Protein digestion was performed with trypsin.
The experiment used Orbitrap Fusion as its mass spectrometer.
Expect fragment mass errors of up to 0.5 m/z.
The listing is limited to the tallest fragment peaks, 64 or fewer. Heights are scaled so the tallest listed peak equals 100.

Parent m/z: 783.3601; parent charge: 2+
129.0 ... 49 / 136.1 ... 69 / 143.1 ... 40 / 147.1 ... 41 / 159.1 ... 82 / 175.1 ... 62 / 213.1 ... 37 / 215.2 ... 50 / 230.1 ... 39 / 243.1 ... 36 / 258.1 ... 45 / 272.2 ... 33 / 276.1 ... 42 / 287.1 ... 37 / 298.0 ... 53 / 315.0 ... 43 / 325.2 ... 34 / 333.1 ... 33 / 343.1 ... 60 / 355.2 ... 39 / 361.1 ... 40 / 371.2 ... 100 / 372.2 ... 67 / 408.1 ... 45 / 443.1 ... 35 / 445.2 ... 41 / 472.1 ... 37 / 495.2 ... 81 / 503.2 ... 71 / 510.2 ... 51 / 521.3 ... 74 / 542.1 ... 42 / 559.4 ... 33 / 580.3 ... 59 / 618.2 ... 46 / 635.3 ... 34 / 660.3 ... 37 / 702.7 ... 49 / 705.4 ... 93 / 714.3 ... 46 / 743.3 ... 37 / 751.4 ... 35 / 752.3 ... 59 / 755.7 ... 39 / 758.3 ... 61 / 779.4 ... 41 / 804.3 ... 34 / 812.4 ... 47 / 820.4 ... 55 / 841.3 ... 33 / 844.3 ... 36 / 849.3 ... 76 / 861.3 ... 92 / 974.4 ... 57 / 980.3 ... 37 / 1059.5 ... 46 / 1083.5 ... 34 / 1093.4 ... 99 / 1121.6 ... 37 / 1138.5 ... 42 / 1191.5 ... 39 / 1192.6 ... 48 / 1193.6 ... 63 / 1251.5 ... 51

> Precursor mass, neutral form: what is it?
(m/z − 1.00728) × 2 = 1564.706 Da.

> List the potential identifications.
1) WQNYIGWDAAADR - 99%

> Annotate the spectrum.
Imm-Y 136.1; y1+ 175.1; a2+ 287.1; b2-NH3+ 298.0; b2+ 315.0; y3+ 361.1; y5+ 503.2; y6+ 618.2; b5+ 705.4; y7+ 804.3; y8+ 861.3; y9+ 974.4; y11+ 1251.5

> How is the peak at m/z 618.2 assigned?
The identity of the m/z 618.2 peak is y6+: the last 6 residues (DAAADR), charge 1+.

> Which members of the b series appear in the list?
b2 and b5.